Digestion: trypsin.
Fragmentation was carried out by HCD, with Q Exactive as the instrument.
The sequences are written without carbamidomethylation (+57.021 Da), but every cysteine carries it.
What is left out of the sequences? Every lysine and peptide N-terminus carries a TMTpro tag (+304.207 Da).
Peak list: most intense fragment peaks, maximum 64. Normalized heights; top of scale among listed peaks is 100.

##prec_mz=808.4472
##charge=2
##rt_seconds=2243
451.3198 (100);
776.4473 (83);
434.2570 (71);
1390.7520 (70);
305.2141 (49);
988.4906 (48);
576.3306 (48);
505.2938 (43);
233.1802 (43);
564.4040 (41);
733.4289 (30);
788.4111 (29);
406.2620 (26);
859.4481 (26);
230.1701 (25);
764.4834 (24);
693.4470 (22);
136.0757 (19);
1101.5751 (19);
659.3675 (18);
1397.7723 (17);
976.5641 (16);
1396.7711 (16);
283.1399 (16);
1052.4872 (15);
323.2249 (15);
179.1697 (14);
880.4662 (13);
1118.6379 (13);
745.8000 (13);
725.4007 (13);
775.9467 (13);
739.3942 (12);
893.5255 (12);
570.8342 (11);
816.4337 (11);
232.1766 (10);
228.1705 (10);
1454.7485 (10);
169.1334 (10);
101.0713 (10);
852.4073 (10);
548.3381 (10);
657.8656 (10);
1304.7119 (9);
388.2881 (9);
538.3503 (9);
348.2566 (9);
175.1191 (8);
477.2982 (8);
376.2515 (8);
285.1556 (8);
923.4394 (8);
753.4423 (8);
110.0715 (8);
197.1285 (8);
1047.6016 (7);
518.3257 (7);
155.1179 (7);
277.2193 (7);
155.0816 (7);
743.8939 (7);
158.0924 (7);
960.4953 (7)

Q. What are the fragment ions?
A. 451.3198 y1+; 564.4040 y2+; 693.4470 y3+; 764.4834 y4+; 893.5255 y5+; 434.2570 b1+; 505.2938 b2+; 576.3306 b3+; 852.4073 b5+; 923.4394 b6+; 1052.4872 b7+; 976.5641 y6-CH4SO+; 1047.6016 y7-CH4SO+; 1118.6379 y8-CH4SO+; 659.3675 b4-CH4SO+; 788.4111 b5-CH4SO+; 859.4481 b6-CH4SO+; 988.4906 b7-CH4SO+; 1101.5751 b8-CH4SO+; 406.2620 a1+; 477.2982 a2+; 548.3381 a3+; 776.4473 parent-CH4SO++; 305.2141 intact tag

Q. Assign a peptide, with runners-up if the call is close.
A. EAAM(+15.99)EAEIK, probability 0.99

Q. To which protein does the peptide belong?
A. Transcription elongation regulator 1 (TCERG1, O14776), residues 641 to 649.

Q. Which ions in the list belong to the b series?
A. b1, b2, b3, b5, b6 and b7.

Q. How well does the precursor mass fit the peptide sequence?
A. m/z (calc) = 808.4465; error = +0.9 ppm.

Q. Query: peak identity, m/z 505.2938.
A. The peak at m/z 505.2938 is the ion b2+, which here means the first 2 residues (EA), charge 1+.